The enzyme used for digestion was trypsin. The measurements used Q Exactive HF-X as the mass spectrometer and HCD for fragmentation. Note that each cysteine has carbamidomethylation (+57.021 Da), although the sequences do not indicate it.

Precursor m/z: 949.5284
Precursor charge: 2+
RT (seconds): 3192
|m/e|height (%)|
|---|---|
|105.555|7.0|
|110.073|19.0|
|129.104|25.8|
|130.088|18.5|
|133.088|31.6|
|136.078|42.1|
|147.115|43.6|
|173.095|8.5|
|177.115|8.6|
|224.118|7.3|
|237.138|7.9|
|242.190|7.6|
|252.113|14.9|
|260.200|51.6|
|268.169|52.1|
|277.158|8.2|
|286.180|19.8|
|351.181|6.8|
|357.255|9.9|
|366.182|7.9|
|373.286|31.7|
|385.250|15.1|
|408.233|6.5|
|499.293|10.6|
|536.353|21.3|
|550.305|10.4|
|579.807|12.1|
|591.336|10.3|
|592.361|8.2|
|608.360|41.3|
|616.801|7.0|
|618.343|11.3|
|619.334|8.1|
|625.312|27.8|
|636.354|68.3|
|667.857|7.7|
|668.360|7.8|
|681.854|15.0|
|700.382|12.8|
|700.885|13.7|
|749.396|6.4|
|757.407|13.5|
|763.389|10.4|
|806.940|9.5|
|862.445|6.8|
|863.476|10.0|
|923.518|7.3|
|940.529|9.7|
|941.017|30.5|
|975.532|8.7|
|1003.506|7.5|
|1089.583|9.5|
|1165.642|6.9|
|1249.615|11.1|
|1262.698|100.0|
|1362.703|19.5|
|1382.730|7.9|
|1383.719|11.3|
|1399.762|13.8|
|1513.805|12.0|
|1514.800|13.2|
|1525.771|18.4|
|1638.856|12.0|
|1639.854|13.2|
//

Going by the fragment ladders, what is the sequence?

The precursor at m/z 949.5284 with charge 2+ has a neutral mass of 1897.042 Da.

We read the y series from the C-terminus, starting from water plus a proton (19.018):
y1 147.115: +128.097 = K
y2 260.200: +113.085 = L/I
y3 373.286: +113.086 = L/I
y4 536.353: +163.067 = Y
y ion 923.518: +387.165 = unidentified residues
y ion 1165.642: +242.124 = perhaps E + L/I, or K + N (order unknown)
y ion 1262.698: +97.056 = P
y ion 1399.762: +137.064 = H
y ion 1513.805: +114.043 = N
Step from the final y ion to the whole peptide (MH+): 384.24 = unidentified residues

Series: b; read from: N-terminus; start: a proton (1.007):
b2 173.095: +172.088 = perhaps A + T (order unknown)
b3 286.180: +113.085 = L/I
b4 385.250: +99.070 = V
b5 499.293: +114.043 = N
b6 636.354: +137.061 = H
b8 862.445: +226.091 = perhaps E + P (order unknown)
b9 975.532: +113.087 = L/I
b10 1089.583: +114.051 = N
b11 1249.615: +160.032 = C(+57.02)
b12 1362.703: +113.088 = L/I
b13 1525.771: +163.068 = Y
b14 1638.856: +113.085 = L/I
Mass difference, last b ion to MH+ minus H2O: 241.18 = perhaps K + L/I (order unknown)

Between the cleavages of b 862.445 and y 1165.642, by the precursor mass: 129.03 = E

Reading, N- to C-terminus: {172.088}LVNHPELNCLYLLK (unresolved stretches are given as masses). Read L as L or I.

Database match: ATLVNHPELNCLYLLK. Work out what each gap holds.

The gap of 172.088 is AT, calculated 172.085.
Calculated mass 1897.013 Da; observed 1897.042 Da.

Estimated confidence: very high
Ions assigned: 110.073 immonium H | 129.104 y1-H2O | 130.088 y1-NH3 | 136.078 immonium Y | 147.115 y1 | 173.095 b2 | 224.118 NH-CO internal | 242.190 y2-H2O | 252.113 NH internal | 260.200 y2 | 268.169 b3-H2O | 277.158 LY internal | 286.180 b3 | 351.181 VNH internal | 357.255 a4 | 373.286 y3 | 385.250 b4 | 499.293 b5 | 536.353 y4 | 608.360 a6 | 616.801 b11-NH3²⁺ | 618.343 b6-H2O | 619.334 b6-NH3 | 625.312 b11²⁺ | 636.354 b6 | 681.854 b12²⁺ | 700.382 y11²⁺ | 700.885 y11²⁺+i | 757.407 y12²⁺ | 763.389 b13²⁺ | 806.940 y13²⁺ | 862.445 b8 | 863.476 y14²⁺ | 923.518 y7 | 940.529 precursor-H2O²⁺ | 941.017 precursor-NH3²⁺ | 975.532 b9 | 1089.583 b10 | 1165.642 y9 | 1249.615 b11 | 1262.698 y10 | 1362.703 b12 | 1382.730 y11-NH3 | 1399.762 y11 | 1513.805 y12 | 1514.800 y12+i | 1525.771 b13 | 1638.856 b14 | 1639.854 b14+i